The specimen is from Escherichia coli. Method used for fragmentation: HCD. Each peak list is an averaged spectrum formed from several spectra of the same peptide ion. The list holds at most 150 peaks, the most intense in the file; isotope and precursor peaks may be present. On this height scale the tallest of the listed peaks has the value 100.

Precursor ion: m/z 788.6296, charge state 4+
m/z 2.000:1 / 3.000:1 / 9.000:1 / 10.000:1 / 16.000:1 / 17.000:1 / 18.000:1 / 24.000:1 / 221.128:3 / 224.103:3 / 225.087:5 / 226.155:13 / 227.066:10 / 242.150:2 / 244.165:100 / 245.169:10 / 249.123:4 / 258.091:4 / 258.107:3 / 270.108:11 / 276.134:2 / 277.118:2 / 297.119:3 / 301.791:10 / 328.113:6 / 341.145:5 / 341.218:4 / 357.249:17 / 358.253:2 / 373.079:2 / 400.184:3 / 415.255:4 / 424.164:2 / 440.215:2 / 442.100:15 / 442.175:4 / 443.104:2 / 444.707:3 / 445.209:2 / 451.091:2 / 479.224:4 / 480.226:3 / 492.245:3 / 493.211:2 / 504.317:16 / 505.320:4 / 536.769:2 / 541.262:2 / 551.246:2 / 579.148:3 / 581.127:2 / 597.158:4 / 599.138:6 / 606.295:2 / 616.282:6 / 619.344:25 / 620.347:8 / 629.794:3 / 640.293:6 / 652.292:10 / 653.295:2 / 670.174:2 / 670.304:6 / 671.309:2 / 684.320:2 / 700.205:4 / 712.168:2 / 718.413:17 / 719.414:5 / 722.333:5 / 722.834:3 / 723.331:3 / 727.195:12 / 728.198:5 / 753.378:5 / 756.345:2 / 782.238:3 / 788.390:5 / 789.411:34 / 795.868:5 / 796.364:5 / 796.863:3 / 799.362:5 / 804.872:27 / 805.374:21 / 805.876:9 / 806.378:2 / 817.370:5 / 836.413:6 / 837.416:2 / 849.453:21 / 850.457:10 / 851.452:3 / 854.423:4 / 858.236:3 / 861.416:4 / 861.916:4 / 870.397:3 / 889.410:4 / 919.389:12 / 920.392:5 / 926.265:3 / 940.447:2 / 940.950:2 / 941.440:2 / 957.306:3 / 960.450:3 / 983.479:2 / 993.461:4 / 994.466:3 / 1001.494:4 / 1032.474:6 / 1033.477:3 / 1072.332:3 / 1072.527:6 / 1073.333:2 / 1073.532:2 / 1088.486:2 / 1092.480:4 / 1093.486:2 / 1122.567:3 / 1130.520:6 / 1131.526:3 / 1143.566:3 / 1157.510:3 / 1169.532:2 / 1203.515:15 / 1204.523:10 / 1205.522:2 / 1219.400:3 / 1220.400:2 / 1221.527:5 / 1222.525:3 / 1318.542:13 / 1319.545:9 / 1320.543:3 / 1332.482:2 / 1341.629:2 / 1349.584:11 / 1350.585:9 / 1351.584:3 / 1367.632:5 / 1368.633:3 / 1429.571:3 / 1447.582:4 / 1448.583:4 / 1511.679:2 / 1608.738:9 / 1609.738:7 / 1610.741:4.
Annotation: 242.15 int. GAL, 276.13 y2-H2O, 277.12 y2-NH3, 328.11 int. PDD, 440.22 int. PGSPT, 479.22 y4, 551.25 b6-H2O, 616.28 y5, 640.29 b7, 684.32 y12²⁺, 753.38 b8, 756.35 y14²⁺, 795.87 y15-H2O²⁺, 796.36 y15-H2O²⁺ M+1, 796.86 y15-H2O²⁺ M+2, 804.87 y15²⁺, 805.37 y15²⁺ M+1, 805.88 y15²⁺ M+2, 806.38 y15²⁺ M+3, 836.41 b9-H2O, 837.42 b9-H2O M+1, 854.42 b9, 861.42 y16²⁺, 861.92 y16²⁺ M+1, 919.39 y8, 920.39 y8 M+1, 940.45 y18²⁺, 940.95 y18²⁺ M+1, 941.44 y18²⁺ M+2, 983.48 b10-H2O, 1001.49 b10, 1032.47 y9, 1033.48 y9 M+1, 1072.53 b11, 1073.53 b11 M+1, 1143.57 b12, 1169.53 y10, 1341.63 b14-H2O, 1367.63 y12, 1368.63 y12 M+1, 1511.68 y14, 1608.74 y15, 1609.74 y15 M+1, 1610.74 y15 M+2
Candidate: IAPDDGALTFAAESALPGSPTHISTDHQGQF, probability 0.99
Mods: none | Formula: C138H207N37O48 | Monoisotopic mass: 3150.4894 Da | Protein: 6-phosphogluconolactonase (pgl, P52697) | Protein positions: 65-95 | Organism: Escherichia coli | Order taken from the database: I1-A7, S14-A15, G18-S19, P20-T21, S24-D26, Q28-F31